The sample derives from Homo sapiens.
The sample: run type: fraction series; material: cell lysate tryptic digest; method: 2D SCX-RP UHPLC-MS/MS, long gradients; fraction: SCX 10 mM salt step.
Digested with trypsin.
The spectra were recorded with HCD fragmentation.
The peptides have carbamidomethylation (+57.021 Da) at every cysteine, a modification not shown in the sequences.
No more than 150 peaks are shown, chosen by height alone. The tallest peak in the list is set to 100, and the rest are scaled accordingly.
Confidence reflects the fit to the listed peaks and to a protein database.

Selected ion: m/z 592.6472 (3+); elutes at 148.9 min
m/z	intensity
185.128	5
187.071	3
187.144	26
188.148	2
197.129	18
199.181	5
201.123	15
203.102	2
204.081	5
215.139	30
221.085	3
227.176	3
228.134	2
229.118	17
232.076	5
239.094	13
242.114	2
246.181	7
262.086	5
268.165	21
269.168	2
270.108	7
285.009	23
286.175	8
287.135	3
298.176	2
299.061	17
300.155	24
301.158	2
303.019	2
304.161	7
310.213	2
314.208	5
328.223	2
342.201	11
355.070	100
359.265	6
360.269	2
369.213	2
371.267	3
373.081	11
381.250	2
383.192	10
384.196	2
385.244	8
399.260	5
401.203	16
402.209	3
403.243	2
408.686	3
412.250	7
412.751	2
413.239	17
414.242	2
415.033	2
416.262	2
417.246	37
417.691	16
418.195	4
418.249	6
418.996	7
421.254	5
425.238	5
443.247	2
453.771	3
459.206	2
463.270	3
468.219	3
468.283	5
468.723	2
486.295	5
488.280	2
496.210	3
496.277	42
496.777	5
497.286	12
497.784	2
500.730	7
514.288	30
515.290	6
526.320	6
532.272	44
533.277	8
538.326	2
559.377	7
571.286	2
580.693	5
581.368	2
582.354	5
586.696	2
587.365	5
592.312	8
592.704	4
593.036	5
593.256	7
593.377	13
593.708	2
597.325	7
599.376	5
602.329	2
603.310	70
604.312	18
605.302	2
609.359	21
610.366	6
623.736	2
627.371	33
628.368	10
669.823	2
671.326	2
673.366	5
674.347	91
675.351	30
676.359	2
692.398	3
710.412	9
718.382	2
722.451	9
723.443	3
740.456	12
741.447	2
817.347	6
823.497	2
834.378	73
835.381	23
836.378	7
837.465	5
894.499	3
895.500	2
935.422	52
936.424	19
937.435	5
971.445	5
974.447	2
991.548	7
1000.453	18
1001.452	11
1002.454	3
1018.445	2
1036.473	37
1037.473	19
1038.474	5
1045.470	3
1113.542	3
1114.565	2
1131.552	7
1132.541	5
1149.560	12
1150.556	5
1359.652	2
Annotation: internal-AI at 185.128, internal-AD at 187.071, a2+ at 187.144, a2+ iso1 at 188.148, b2-H2O+ at 197.129, internal-IL-CO at 199.181, internal-ID-CO at 201.123, internal-TT at 203.102, internal-CA-CO at 204.081, b2+ at 215.139, internal-IL at 227.176, internal-ID at 229.118, internal-CA at 232.076, internal-TC at 262.086, b3-H2O+ at 268.165, b3-H2O+ iso1 at 269.168, b3+ at 286.175, y2-NH3+ at 287.135, internal-AID at 300.155, internal-AID iso1 at 301.158, y2+ at 304.161, internal-ILT-H2O at 310.213, internal-ILT at 328.223, internal-IDI at 342.201, a4+ at 371.267, b4-H2O+ at 381.250, b4+ at 399.260, internal-TAID at 401.203, internal-TAID iso1 at 402.209, y7-H2O++ at 408.686, internal-AIDI at 413.239, internal-AIDI iso1 at 414.242, y3+ at 417.246, y7++ at 417.691, y7++ iso1 at 418.195, y3+ iso1 at 418.249, internal-DILT at 443.247, y8-H2O++ at 459.206, y8++ at 468.219, y8++ iso1 at 468.723, a5+ at 486.295, b5-H2O+ at 496.277, b5+ at 514.288, b5+ iso1 at 515.290, y4+ at 532.272, y4+ iso1 at 533.277, a6+ at 599.376, y5+ at 603.310, y5+ iso1 at 604.312, b6-H2O+ at 609.359, b6-H2O+ iso1 at 610.366, b6+ at 627.371, y6+ at 674.347, y6+ iso1 at 675.351, y6+ iso2 at 676.359, b7-H2O+ at 722.451, b7+ at 740.456, y7-NH3+ at 817.347, b8-H2O+ at 823.497, y7+ at 834.378, y7+ iso1 at 835.381, y7+ iso2 at 836.378, y8+ at 935.422, y8+ iso1 at 936.424, y8+ iso2 at 937.435, y9+ at 1036.473, y9+ iso1 at 1037.473, y9+ iso2 at 1038.474, y10-H2O+ at 1131.552, y10-NH3+ at 1132.541, y10+ at 1149.560, y10+ iso1 at 1150.556, y12-H2O+ at 1359.652
Best match: LTAIDILTTCAADIQ(deam)R
Certainty: very strong
Next best: -
Modifications: deamidation on Q15
Calculated mass: 1774.9135 Da
Error: +3.5 ppm
Explained intensity: 68%
Protein match: U5 small nuclear ribonucleoprotein 200 kDa helicase (SNRNP200, O75643)
Residues the ladder does not order: L1-T2, Q15-R16